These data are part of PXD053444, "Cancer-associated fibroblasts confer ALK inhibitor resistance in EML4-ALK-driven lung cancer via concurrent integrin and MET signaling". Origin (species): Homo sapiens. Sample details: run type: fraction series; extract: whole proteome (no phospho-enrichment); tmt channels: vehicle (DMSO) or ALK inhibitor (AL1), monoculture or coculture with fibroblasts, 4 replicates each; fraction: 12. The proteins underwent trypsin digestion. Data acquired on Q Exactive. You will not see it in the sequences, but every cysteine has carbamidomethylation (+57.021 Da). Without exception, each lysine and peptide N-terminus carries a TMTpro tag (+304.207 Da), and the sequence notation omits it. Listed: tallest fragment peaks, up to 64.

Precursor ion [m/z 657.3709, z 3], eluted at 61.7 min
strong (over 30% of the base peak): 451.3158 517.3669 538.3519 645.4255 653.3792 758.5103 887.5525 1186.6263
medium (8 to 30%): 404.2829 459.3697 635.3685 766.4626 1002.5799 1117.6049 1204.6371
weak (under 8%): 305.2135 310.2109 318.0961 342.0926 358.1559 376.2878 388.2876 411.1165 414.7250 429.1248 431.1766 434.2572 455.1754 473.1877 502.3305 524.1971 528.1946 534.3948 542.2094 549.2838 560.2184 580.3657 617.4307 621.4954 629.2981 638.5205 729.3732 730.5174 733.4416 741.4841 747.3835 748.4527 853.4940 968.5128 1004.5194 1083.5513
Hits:
#1 VLQLEDDSLDSK: secure, 99%
Formula: C73[13C]14H146N16[15N]4O30 | Calculated mass: 1969.0865 Da | Error: +2.2 ppm | Intensity explained: 87% | Backbone bonds with an ion: 11 of 11 | Protein match: WD repeat-containing protein 44 (WDR44, Q5JSH3) | Protein positions: 74-85 | Taxon: Homo sapiens | Observed mass: 1969.091 Da
Peak assignments: 451.3158 y1 +K, 538.3519 y2 +S, 653.3792 y3 +D, 766.4626 y4 +L, 853.4940 y5 +S, 968.5128 y6 +D, 1083.5513 y7 +D, 404.2829 b1 +V, 517.3669 b2 +L, 645.4255 b3 +Q, 758.5103 b4 +L, 887.5525 b5 +E, 1002.5799 b6 +D, 1117.6049 b7 +D, 1204.6371 b8 +S, 635.3685 y3-H2O, 748.4527 y4-H2O, 741.4841 b4-NH3, 1186.6263 b8-H2O, 376.2878 a1, 617.4307 a3, 730.5174 a4, 431.1766 DDSL internal, 473.1877 LEDD internal, 305.2135 cleaved tag